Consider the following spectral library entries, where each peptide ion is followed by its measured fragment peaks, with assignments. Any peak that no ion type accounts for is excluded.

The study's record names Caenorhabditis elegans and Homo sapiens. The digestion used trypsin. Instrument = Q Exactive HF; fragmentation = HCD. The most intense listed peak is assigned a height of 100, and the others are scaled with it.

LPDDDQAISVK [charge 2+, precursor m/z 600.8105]
(544.27,100) <y10++>;
(86.10,60) <immonium L/I>;
(990.47,56) <y9>;
(147.11,42) <y1>;
(333.21,38) <y3>;
(213.09,29) <int(PD)>;
(129.10,26) <y1-H2O>;
(875.45,21) <y8>;
(185.09,19) <int(PD-CO)>;
(183.15,18) <a2>;
(130.09,18) <y1-NH3>;
(642.24,14) <int(PDDDQA)>;
(517.33,12) <y5>;
(84.08,12) <immonium K-NH3>;
(328.11,12) <int(PDD)>;
(211.14,12) <b2>;
(443.14,11) <int(PDDD)>;
(755.32,11) <b7>;
(246.18,11) <y2>;
(446.30,10) <y4>;
(645.39,10) <y6>;
(760.42,9) <y7>;
(173.13,8) <int(IS-CO)>;
(201.12,7) <int(IS)>
Confidence in the match: near certain

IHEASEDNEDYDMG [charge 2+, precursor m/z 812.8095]
(136.08,100) <immonium Y>;
(219.08,42) <int(DM-CO)>;
(251.15,42) <b2>;
(207.08,42) <y2>;
(1140.44,38) <b10>;
(380.19,37) <b3>;
(279.10,36) <int(DY)>;
(1418.54,32) <b12>;
(451.23,28) <b4>;
(251.10,27) <int(DY-CO)>;
(782.33,25) <b7>;
(896.37,23) <b8>;
(667.31,19) <b6>;
(1025.41,19) <b9>;
(394.12,19) <int(DYD)>;
(247.08,17) <int(DM)>;
(649.30,15) <b6-H2O>;
(244.09,12) <int(NE)>;
(1123.43,12) <b10-NH3>;
(513.21,12) <b9++>;
(538.27,9) <b5>;
(562.21,9) <b10-NH3++>;
(359.12,8) <int(EDN)>;
(267.11,7) <int(HE)>;
(570.72,7) <b10++>
Confidence in the match: near certain